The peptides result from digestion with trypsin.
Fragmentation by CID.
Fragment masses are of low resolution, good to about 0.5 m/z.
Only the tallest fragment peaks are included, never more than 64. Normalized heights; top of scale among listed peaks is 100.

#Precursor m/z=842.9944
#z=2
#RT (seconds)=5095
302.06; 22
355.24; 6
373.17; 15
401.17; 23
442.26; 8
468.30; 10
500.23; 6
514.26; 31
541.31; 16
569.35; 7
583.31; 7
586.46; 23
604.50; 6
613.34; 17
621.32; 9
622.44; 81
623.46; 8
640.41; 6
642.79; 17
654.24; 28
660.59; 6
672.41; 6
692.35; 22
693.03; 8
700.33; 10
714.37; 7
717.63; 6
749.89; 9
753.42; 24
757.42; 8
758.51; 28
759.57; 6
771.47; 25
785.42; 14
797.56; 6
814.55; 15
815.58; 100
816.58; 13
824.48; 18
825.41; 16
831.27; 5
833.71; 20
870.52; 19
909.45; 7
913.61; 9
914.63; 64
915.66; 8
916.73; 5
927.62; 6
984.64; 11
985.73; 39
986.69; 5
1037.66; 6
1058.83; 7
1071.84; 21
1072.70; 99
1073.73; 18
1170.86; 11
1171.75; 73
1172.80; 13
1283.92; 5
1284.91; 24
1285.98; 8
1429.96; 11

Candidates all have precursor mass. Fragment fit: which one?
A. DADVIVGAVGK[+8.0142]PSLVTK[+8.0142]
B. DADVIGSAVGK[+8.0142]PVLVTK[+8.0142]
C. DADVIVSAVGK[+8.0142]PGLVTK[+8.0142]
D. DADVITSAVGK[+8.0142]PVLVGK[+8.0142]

Best fit: C

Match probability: 99%
Annotation: 815.58 (y8) | 1072.70 (y11) | 622.44 (y6) | 1171.75 (y12) | 914.63 (y9) | 985.73 (y10) | 514.26 (b5) | 758.51 (y7) | 771.47 (b8) | 1284.91 (y13) | 753.42 (b8-H2O) | 586.46 (y12²⁺) | 401.17 (b4) | 302.06 (b3) | 870.52 (b9) | 1073.73 (y11 iso1) | 613.34 (b6) | 373.17 (a4) | 785.42 (y16²⁺) | 816.58 (y8 iso1) | 1172.80 (y12 iso1) | 1429.96 (b15) | 468.30 (y4) | 700.33 (b7) | 749.89 (y15²⁺) | 1285.98 (y13 iso1) | 623.46 (y6 iso1) | 915.66 (y9 iso1) | 909.45 (b10-H2O) | 604.50 (y6-H2O) | 672.41 (a7) | 797.56 (y8-H2O) | 759.57 (y7 iso1) | 927.62 (b10) | 355.24 (y3) | 986.69 (y10 iso1)